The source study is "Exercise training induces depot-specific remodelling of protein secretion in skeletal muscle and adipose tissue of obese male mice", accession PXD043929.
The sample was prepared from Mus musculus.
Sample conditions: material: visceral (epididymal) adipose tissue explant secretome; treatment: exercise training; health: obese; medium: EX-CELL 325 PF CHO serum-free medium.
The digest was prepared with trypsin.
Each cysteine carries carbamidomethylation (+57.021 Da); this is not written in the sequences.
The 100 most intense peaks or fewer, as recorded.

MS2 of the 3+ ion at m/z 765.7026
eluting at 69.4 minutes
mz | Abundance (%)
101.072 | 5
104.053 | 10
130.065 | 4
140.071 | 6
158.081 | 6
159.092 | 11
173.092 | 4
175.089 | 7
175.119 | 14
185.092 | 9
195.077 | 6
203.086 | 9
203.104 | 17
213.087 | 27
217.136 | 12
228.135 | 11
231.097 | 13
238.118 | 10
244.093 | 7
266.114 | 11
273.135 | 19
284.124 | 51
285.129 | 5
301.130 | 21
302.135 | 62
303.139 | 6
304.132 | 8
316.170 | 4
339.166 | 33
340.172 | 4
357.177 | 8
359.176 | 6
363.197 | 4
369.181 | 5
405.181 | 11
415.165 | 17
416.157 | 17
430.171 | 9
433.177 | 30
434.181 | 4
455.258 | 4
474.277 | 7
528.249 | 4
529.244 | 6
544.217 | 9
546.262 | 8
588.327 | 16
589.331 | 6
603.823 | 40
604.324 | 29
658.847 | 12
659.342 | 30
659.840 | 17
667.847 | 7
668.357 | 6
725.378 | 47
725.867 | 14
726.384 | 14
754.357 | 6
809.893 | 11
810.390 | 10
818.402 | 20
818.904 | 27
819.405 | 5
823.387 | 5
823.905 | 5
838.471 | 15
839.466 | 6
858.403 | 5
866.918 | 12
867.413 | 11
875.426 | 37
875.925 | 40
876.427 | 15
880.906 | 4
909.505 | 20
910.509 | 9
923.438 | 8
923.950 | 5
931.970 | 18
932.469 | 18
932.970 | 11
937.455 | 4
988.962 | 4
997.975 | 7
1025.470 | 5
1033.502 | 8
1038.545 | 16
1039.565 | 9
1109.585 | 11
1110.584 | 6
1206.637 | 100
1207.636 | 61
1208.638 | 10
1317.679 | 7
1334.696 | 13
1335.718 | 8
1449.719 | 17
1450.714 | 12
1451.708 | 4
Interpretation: ETAMINWDQPAEAIHNWIR
Chance of being right: 0.99
PTMs: none
Formula: C102H151N29O30S
Share of listed intensity explained: 85%
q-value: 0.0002
Source protein: Cytosolic 10-formyltetrahydrofolate dehydrogenase (Aldh1l1, Q8R0Y6)
Protein positions: 207-225
Species: Mus musculus
Measured neutral mass: 2294.086 Da
Order not fixed by the main ion series: E1-T2, W17-I18
Peak annotations: y10 1206.637, b3 302.135, y10 M+1 1207.636, b3-H2O 284.124, y5 725.378, y10++ 603.823, y14++ M+1 875.925, y14++ 875.426, b4 433.177, y11-NH3++ 659.342, y10++ M+1 604.324, y13++ M+1 818.904, b2-H2O 213.087, NW internal 301.130, y7 909.505, y13++ 818.402, NW-CO internal 273.135, y15++ M+1 932.469, y15++ 931.970, NWD internal 416.157, y12 1449.719, y11-NH3++ M+1 659.840, b4-H2O 415.165, a2 203.104, y8 1038.545, y4 588.327, y6 838.471, y14++ M+2 876.427, y5 M+1 726.384, y1 175.119, b2 231.097, y11 1334.696, y11-H2O++ 658.847, y12 M+1 1450.714, y14-NH3++ 866.918, y14-NH3++ M+1 867.413, IN internal 228.135, y9 1109.585, y13-NH3++ 809.893, immonium W 159.092, a4 405.181, y15++ M+2 932.970, y10 M+2 1208.638, immonium M 104.053, y13-NH3++ M+1 810.390, WDQ internal 430.171, AM internal 203.086, y7 M+1 910.509, NWDQ internal 544.217, y15-NH3++ 923.438, b5 546.262, TAM internal 304.132, AM-CO internal 175.089, DQ internal 244.093, y11-NH3 1317.679, y3 474.277, y11++ 667.847, b3 M+1 303.139, INWD internal 529.244, y4 M+1 589.331, y9 M+1 1110.584, MIN internal 359.176, y13++ M+2 819.405, b3-H2O M+1 285.129, immonium Q 101.072, y12 M+2 1451.708, b4 M+1 434.181, AMI internal 316.170, b5-H2O 528.249, TA internal 173.092, y7++ 455.258, y16-NH3++ 988.962, y5++ 363.197